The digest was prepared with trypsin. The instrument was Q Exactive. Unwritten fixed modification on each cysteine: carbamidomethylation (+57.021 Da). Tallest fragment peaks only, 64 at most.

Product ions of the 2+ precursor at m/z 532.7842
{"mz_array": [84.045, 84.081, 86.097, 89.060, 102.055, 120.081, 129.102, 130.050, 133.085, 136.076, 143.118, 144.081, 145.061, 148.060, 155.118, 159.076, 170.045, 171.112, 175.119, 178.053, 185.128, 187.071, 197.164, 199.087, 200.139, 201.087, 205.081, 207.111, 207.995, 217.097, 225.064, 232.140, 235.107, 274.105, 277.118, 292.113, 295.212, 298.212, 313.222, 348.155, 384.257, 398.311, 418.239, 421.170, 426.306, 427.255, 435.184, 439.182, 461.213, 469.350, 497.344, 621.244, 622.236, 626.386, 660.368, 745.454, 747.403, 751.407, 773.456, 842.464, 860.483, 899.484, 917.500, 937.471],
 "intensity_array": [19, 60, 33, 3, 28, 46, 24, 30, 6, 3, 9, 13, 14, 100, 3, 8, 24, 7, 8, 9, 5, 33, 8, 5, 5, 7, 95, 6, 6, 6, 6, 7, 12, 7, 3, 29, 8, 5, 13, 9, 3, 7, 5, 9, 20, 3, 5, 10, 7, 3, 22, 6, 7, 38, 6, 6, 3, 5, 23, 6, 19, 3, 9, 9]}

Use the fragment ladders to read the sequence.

Precursor: m/z 532.7842; charge: 2+; neutral mass: 1063.554 Da.

y series, C-terminal residue first, counted from water plus a proton (19.018):
y1 148.060: +129.042 = E
y2 205.081: +57.021 = G
y3 292.113: +87.032 = S
y4 439.182: +147.069 = F
From the last y ion to the whole peptide (MH+): 625.38 = unidentified residues

The b series is read from the N-terminus and starts from a proton (1.007):
b2 200.139: +199.132 = tentatively A + K, order unknown
b3 313.222: +113.083 = L/I
b4 426.306: +113.084 = L/I
b5 497.344: +71.038 = A
b6 626.386: +129.042 = E
b7 773.456: +147.070 = F
b8 860.483: +87.027 = S
b9 917.500: +57.017 = G
Delta mass, final b ion to full peptide (MH+ minus water): 129.05 = E

The steps fix <gap 199.132>LLAEFSGE, where a mass stands for residues that they leave open. Any L could be I.

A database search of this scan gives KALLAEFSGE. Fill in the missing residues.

KA accounts for the 199.132 gap (calc. 199.132).
Whole peptide: calculated 1063.555 Da, measured 1063.554.

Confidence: 0.99
Peak labels: 84.045: imm E-H2O; 84.081: imm K-NH3; 86.097: imm L/I; 102.055: imm E; 120.081: imm F; 130.050: y1-H2O+; 145.061: internal SG; 148.060: y1+; 185.128: internal AL; 187.071: y2-H2O+; 200.139: b2+; 201.087: internal AE; 205.081: y2+; 207.111: internal FS-CO; 217.097: internal FS-H2O; 235.107: internal FS; 274.105: y3-H2O+; 277.118: internal EF; 292.113: y3+; 295.212: b3-H2O+; 298.212: internal ALL; 313.222: b3+; 348.155: internal AEF; 398.311: a4+; 421.170: y4-H2O+; 426.306: b4+; 427.255: internal LLAE; 435.184: internal AEFS; 439.182: y4+; 469.350: a5+; 497.344: b5+; 621.244: y6-H2O+; 626.386: b6+; 745.454: a7+; 773.456: b7+; 860.483: b8+; 917.500: b9+
Another precursor seems to contribute: VAVDFKADYGIGSVR, charge 3, m/z 532.95; its peaks: 171.112: b2+; 175.119: y1+; 418.239: y4+; 660.368: b6+; 751.407: y7+; 937.471: y9+